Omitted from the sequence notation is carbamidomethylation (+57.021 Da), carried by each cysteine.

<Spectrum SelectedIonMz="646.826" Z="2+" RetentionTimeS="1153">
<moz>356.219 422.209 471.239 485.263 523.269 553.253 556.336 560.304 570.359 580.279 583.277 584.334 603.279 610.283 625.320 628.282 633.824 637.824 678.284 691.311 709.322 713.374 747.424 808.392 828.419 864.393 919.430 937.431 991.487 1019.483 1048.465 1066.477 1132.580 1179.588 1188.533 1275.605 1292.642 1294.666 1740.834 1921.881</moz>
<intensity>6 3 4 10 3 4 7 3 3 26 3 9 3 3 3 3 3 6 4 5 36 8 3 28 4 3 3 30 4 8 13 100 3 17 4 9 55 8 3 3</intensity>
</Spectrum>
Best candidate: LIEEVEGTSMGK
Probability: 0.99
Molecular formula: C54H93N13O21S
Source protein: DNA-directed RNA polymerase II 19 kDa polypeptide (AM587_10008300, W2IVA8)
Neutral mass: 1291.637 Da
Residues the ladder does not order: G7-T8, S9-K12
Assigned peaks:
ion	m/z
y4	422.209
y6	580.279
y7	709.322
y8	808.392
y9	937.431
y10	1066.477
b3	356.219
b4	485.263
b5	584.334
b6	713.374
y7-H2O	691.311
y9-H2O	919.430
y10-H2O	1048.465
a5	556.336
precursor-H2O^2	637.824
precursor	1292.642

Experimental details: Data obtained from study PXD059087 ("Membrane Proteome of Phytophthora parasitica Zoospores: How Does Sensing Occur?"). The specimen is from Phytophthora nicotianae. Proteins were digested with trypsin. The spectra were recorded on timsTOF Pro.